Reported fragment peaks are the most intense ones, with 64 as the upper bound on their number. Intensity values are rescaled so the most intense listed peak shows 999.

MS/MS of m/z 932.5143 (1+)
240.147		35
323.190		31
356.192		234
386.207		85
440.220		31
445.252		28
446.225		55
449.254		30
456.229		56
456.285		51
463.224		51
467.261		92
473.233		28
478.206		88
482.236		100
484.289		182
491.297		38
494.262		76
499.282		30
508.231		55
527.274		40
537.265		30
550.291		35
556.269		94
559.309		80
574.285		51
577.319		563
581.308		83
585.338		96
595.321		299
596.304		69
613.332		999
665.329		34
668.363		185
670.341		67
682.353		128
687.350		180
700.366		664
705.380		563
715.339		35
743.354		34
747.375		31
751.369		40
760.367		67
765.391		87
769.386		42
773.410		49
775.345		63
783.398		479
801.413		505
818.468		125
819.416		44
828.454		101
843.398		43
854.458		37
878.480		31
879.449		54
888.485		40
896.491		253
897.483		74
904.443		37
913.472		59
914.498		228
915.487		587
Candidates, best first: {"NIQKESTL": "confident, 99%"}
Modified residues: none; Theoretical neutral mass: 931.4975 Da; Matched intensity: 70%; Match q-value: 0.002; Precursor neutral mass: 931.507 Da
Fragment assignments:
* 356.192 = b3+
* 386.207 = int QKE
* 446.225 = int KEST
* 467.261 = b4-NH3+
* 473.233 = int QKES
* 484.289 = b4+
* 499.282 = int IQKE
* 559.309 = y5-H2O+
* 577.319 = y5+
* 585.338 = a5+
* 595.321 = b5-H2O+
* 596.304 = b5-NH3+
* 613.332 = b5+
* 682.353 = b6-H2O+
* 700.366 = b6+
* 705.380 = y6+
* 773.410 = a7+
* 783.398 = b7-H2O+
* 801.413 = b7+
* 818.468 = y7+
* 914.498 = precursor-H2O+
* 915.487 = precursor-NH3+

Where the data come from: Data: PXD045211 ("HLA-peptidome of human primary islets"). Species: Homo sapiens. Experimental condition: material: pancreatic islets; clinical group: non-diabetic donor; treatment: none (untreated); extract: HLA class I-bound peptides (W6/32 immunoprecipitation). No protease was added before measurement. Spectrometer: timsTOF SCP.